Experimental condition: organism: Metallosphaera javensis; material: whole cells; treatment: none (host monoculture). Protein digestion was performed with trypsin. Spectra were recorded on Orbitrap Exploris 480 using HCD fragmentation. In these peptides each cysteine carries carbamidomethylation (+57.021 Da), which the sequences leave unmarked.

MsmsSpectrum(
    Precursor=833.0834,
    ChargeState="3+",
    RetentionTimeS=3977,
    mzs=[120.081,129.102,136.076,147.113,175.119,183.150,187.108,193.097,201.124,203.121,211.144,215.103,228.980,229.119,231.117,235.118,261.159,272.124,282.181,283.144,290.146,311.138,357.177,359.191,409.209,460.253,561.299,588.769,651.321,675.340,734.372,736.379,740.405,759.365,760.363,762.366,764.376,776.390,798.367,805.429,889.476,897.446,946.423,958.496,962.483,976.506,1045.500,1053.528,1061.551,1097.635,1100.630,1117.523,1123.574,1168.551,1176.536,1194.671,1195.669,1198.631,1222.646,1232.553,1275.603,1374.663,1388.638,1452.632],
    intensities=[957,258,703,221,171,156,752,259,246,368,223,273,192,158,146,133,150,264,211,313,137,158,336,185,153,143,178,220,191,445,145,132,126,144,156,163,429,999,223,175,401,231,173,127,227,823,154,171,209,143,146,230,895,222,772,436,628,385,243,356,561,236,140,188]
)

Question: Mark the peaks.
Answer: 290.146 = y2, 460.253 = y4, 561.299 = y5, 675.340 = y6, 776.390 = y7, 889.476 = y8, 976.506 = y9, 1123.574 = y10, 1222.646 = y11, 231.117 = b2, 764.376 = b7, 1176.536 = b11, 588.769 = b11 2+, 1275.603 = b12, 1374.663 = b13, 759.365 = y7-NH3, 958.496 = y9-H2O, 203.121 = a2, 736.379 = a7, 183.150 = int LP-CO, 187.108 = int VD-CO, 201.124 = int SI, 211.144 = int LP, 215.103 = int VD, 229.119 = int EV, 235.118 = int PH, 120.081 = imm. F

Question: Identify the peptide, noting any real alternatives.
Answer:
1) MVDAPHLPEGEVVFSITNTGIRD: firm

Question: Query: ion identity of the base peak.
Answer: Ion: y7. m/z: 776.390. Corresponds to the last 7 residues (TNTGIRD), charge 1+.

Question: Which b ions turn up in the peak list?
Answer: b2, b7, b11, b12 and b13.

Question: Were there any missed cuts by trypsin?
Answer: Uncut after R22; total 1.

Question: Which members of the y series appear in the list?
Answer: y2, y4, y5, y6, y7, y8, y9, y10 and y11.